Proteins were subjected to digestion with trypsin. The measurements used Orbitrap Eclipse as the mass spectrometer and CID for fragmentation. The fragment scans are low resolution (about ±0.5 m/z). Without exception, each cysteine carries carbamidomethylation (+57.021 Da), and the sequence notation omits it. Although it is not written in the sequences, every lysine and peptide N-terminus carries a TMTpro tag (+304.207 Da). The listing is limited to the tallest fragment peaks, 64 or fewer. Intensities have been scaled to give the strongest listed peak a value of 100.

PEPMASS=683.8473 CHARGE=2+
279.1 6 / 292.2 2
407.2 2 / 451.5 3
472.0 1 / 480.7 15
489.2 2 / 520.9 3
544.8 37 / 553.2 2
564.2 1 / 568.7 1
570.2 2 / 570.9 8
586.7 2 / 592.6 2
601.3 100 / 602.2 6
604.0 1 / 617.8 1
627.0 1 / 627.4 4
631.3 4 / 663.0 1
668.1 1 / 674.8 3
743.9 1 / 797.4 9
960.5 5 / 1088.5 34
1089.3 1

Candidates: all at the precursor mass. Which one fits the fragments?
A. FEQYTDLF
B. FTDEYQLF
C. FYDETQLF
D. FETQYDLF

Candidate B.

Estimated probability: 99%
Peak identities: y2 (279.1); b4 (797.4); b5 (960.5); b6 (1088.5); p-H2O++ (674.8); b6 isotope (1089.3)